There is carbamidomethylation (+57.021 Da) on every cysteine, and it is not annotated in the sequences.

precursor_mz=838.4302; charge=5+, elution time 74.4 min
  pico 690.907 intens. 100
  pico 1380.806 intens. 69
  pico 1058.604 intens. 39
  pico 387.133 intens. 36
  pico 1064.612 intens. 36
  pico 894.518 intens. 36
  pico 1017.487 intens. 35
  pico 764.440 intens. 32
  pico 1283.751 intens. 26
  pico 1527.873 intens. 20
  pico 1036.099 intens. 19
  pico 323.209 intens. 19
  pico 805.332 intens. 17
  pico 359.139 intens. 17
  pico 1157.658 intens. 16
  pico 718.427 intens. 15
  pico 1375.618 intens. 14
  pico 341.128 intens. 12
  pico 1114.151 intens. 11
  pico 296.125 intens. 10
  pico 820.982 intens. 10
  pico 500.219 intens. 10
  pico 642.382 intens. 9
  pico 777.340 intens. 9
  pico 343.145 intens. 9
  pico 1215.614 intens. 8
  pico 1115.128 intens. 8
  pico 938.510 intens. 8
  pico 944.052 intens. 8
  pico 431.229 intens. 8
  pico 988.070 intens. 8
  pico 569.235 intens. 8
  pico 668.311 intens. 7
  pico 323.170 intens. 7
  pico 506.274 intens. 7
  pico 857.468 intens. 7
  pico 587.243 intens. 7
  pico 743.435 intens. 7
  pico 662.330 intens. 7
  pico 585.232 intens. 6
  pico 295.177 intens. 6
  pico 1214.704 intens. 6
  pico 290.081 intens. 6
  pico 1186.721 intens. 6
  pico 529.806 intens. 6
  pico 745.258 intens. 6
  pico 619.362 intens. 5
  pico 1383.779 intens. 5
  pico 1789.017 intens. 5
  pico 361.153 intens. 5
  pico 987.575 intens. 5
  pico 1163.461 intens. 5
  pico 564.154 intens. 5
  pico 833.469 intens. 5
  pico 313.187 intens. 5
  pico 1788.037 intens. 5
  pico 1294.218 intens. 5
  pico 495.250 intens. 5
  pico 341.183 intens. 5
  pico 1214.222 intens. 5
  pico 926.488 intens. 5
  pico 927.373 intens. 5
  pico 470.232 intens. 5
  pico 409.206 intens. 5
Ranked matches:
1) IVIKECGGCPTCPECLSVGPSVFIFPPKPKDVLMISR (99%)
Modified residues: only the fixed ones | Molecular formula: C186H303N47O52S5 | Theoretical neutral mass: 4187.1114 Da | Precursor mass error: +0.8 ppm | Matched intensity: 78% | Bonds covered: 18 of 36 | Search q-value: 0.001 | Neutral mass: 4187.115 Da | Order taken from the database: I1-C9, P10-C12, P13-E14, C15-L16, P27-K28, P29-D31, M34-R37
Peak annotations: 290.081 int. EC | 323.209 int. PPK | 341.128 int. CPT-H2O | 341.183 int. PKD | 343.145 int. CLS-H2O | 359.139 int. CPT | 361.153 int. CLS | 387.133 int. CPE | 431.229 int. PSVF | 500.219 int. PECL | 506.274 y4 | 529.806 y9++ | 585.232 int. PTCPE | 619.362 y5 | 642.382 y11++ | 690.907 y12++ | 718.427 y6 | 764.440 y13++ | 820.982 y14++ | 894.518 y15++ | 938.510 y25+++ | 944.052 y16++ | 987.575 y17++ | 988.070 y17++ 13C | 1017.487 b9 | 1036.099 y18++ | 1058.604 y9 | 1064.612 y19++ | 1114.151 y20++ | 1157.658 y21++ | 1283.751 y11 | 1294.218 y23++ | 1375.618 b12 | 1380.806 y12 | 1527.873 y13 | 1788.037 y15

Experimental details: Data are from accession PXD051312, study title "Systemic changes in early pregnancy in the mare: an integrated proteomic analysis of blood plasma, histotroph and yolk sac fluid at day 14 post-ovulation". Sampled organism(s): Equus caballus. The protease used was trypsin. Fragmentation was carried out by HCD.